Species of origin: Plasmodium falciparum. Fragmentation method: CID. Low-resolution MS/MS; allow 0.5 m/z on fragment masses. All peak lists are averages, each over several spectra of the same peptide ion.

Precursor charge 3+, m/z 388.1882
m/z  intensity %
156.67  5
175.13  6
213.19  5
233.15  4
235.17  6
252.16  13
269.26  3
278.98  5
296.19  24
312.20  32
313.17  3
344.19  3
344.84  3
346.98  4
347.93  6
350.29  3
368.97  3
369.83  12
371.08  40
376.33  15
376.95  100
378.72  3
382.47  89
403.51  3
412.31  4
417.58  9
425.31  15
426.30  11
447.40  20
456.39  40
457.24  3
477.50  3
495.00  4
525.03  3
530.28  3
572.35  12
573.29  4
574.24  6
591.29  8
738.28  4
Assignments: y1 = 175.13, y2 = 312.20, y2++ = 156.67, y3 = 425.31, y3++ = 213.19, y4 = 572.35, y7++ = 456.39, b2 = 252.16, b5 = 591.29, b5++ = 296.19, b6 = 738.28, b6++ = 369.83, y7-H2O++ = 447.40, b2-NH3 = 235.17, b3-H2O = 371.08, b5-NH3 = 574.24, precursor-H2O+++ = 382.47
Suggested sequence: NHHSDFIHR
P(correct): 0.99
Alternative assignments: n/a
PTMs: none; Formula: C50H71N19O14; Theoretical neutral mass: 1161.5428 Da; Explained intensity: 62%; Bonds covered: 5 of 8; From protein: High molecular weight rhoptry protein 2 (RhopH2, C0H571); Residues the ladder does not order: N1-H2, H3-D5